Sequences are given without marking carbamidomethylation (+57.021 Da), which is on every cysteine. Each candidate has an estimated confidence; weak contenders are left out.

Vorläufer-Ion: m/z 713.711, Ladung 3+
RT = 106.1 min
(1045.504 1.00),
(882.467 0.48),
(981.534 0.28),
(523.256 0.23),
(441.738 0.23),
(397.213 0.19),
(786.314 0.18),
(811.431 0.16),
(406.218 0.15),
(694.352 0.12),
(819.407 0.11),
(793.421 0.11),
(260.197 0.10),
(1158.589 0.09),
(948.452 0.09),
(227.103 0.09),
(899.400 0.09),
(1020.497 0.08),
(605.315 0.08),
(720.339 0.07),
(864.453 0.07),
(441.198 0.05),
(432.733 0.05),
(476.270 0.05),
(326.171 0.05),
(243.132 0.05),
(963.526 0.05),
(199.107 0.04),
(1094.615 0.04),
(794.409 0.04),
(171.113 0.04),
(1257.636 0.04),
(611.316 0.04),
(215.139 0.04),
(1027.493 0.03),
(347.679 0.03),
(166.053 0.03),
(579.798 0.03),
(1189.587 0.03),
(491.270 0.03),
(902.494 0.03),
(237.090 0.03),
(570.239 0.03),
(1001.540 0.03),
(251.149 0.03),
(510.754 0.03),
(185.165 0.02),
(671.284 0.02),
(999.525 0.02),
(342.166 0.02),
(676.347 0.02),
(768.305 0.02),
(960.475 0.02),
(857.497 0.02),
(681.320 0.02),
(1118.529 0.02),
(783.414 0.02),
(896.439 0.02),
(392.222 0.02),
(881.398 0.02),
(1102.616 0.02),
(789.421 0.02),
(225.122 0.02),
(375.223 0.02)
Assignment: IHTSTATVAVLPEVDETDIK (prob. 99%)
Elemental formula: C93H155N23O34; Calculated monoisotopic mass: 2138.1107 Da; Share of listed intensity explained: 81%; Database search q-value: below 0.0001; Taxon: Aquifex aeolicus; Neutral mass: 2138.111 Da; Order taken from the database: I1-H2, T3-A6, T7-V8, I19-K20
Peak assignments: VA internal (171.113) | PE-CO internal (199.107) | PE internal (227.103) | b2+ (251.149) | y2+ (260.197) | PEV internal (326.171) | b7-H2O++ (347.679) | y3+ (375.223) | b8-H2O++ (397.213) | b8++ (406.218) | b9-H2O++ (432.733) | PEVD internal (441.198) | b9++ (441.738) | y4+ (476.270) | b10++ (491.270) | y9++ (523.256) | PEVDE internal (570.239) | y10++ (579.798) | y5+ (605.315) | b6+ (611.316) | PEVDET internal (671.284) | b7-H2O+ (694.352) | y6+ (720.339) | b8-H2O+ (793.421) | b8+ (811.431) | y7+ (819.407) | b9-H2O+ (864.453) | b9+ (882.467) | y8+ (948.452) | b10-H2O+ (963.526) | b10+ (981.534) | y9-H2O+ (1027.493) | y9+ (1045.504) | b11+ (1094.615) | y10+ (1158.589)

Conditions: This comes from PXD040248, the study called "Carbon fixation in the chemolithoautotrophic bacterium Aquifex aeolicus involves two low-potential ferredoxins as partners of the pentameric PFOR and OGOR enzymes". Sample species: Aquifex aeolicus. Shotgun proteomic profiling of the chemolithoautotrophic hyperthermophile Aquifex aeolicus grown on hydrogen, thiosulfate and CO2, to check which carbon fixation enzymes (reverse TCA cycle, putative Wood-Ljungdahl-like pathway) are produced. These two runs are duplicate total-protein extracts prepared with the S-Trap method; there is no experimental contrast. Sample details: strain: VF5; material: cells; medium: SME mineral medium with thiosulfate under H2/CO2; time: late exponential phase; extract: total protein extract (5% SDS), S-Trap digestion. Digestion enzyme: trypsin. MS instrument: Q Exactive | fragmentation: HCD.